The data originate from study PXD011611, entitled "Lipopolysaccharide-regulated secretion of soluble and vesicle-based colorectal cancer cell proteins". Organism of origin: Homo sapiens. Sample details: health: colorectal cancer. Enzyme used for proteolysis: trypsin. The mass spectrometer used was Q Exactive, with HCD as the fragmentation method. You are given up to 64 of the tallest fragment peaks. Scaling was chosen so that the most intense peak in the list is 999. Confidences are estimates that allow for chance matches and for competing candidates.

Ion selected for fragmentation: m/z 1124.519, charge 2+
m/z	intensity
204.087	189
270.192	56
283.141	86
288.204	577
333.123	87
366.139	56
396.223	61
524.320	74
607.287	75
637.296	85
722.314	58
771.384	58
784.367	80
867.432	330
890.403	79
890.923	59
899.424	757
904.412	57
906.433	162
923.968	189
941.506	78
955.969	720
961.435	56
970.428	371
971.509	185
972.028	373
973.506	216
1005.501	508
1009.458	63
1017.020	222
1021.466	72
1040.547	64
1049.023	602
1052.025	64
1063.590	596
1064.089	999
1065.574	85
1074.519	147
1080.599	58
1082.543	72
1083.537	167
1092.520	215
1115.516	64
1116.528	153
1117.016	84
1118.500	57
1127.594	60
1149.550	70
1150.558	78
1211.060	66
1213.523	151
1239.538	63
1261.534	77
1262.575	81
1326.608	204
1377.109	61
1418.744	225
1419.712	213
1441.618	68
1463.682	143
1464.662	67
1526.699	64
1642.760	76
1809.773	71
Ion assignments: 288.204 = y2 +LR | 637.296 = y5 +SM(ox)D | 784.367 = y6 +F | 970.428 = y8 +GE | 1213.523 = y10 +QD | 1326.608 = y11 +L | 899.424 = y15^2 | 955.969 = y16^2 +I | 1005.501 = y17^2 +V | 1049.023 = y18^2 +S | 607.287 = b5 | 722.314 = b6 +D | 1464.662 = b13 | 270.192 = y2-H2O | 906.433 = y8-CH4SO | 1021.466 = y9-CH4SO | 867.432 = y15-CH4SO^2 | 890.923 = y15-NH3^2 | 923.968 = y16-CH4SO^2 | 973.506 = y17-CH4SO^2 | 1017.020 = y18-CH4SO^2 | 904.412 = b8-H2O | 1092.520 = parent-CH4SO^2 | 1115.516 = parent-H2O^2
Peptide matches:
  C(triox)SVIRDSLLQDGEFSM(ox)DLR | 0.90
Modified residues: trioxidation on C1 and oxidation on M16
Formula: C91H150N26O36S2
Calculated mass: 2247.0147 Da
Bond coverage: 12 of 18
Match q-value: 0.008
Order taken from the database: S7-L8, Q10-D11, G12-E13, S15-D17, L18-R19